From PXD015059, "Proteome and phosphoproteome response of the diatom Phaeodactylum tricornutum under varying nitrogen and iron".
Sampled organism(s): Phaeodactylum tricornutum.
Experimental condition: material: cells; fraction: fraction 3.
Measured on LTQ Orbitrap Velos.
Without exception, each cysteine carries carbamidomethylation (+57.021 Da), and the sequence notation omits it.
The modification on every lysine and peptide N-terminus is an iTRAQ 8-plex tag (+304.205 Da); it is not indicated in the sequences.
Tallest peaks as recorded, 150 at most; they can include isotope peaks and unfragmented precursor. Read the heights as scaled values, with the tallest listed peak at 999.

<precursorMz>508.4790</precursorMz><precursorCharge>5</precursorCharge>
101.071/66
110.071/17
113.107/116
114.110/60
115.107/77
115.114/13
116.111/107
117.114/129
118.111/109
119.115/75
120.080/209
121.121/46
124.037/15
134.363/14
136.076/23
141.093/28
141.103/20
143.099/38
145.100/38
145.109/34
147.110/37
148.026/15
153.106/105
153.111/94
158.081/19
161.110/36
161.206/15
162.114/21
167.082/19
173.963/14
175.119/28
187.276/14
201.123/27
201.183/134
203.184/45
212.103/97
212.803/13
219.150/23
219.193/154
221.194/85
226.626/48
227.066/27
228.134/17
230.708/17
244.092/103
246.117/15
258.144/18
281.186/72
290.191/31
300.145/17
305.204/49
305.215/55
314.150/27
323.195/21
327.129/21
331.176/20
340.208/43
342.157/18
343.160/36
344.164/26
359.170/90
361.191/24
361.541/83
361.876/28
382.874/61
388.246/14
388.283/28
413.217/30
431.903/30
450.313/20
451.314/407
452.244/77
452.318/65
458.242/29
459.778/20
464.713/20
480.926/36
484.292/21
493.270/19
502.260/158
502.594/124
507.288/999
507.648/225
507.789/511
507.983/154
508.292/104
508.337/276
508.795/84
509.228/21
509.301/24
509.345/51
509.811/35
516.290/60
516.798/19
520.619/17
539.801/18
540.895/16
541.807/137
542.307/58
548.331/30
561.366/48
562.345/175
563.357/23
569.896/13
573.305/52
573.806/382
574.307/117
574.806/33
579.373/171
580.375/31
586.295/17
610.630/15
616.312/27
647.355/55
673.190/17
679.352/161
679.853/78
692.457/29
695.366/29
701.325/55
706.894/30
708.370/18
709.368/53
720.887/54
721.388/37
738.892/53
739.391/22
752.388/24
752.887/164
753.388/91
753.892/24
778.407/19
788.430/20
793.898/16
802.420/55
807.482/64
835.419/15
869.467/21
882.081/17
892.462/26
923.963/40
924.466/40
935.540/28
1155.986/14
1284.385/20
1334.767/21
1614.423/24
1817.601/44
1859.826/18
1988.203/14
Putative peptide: M[Oxidation]M[Oxidation]KDPNFVQDLQK
Estimated probability: 99%
Also possible: none close
Modifications: oxidation on M1 and oxidation on M2
Error: -6.4 ppm
Share of listed intensity explained: 37%
Observed mass: 2537.359 Da
Fragment ions: immonium Q 101.071, reporter 113.107, reporter 114.110, reporter 115.107, reporter 115.114, reporter 116.111, reporter 117.114, reporter 118.111, reporter 119.115, reporter 121.121, y2++ 290.191, tag ion 305.215, int(DPN) 327.129, int(VQD) 343.160, int(PNF) 359.170, int(NFV) 361.191, y1 451.314, b1 452.244, y1 13C 452.318, int(PNFV) 458.242, b3++ 516.290, b3++ 13C 516.798, y2-H2O 561.366, y2-NH3 562.345, y2-NH3 13C 563.357, b4++ 573.806, b4++ 13C 574.307, b4++ 13C2 574.806, y2 579.373, y2 13C 580.375, int(PNFVQ) 586.295, b6++ 679.352, b6++ 13C 679.853, y3 692.457, int(M[Oxidation]KD) 695.366, int(PNFVQD) 701.325, b7++ 752.887, b7++ 13C 753.388, b7++ 13C2 753.892, b8++ 802.420, y4 807.482, b10++ 923.963, b10++ 13C 924.466, y5 935.540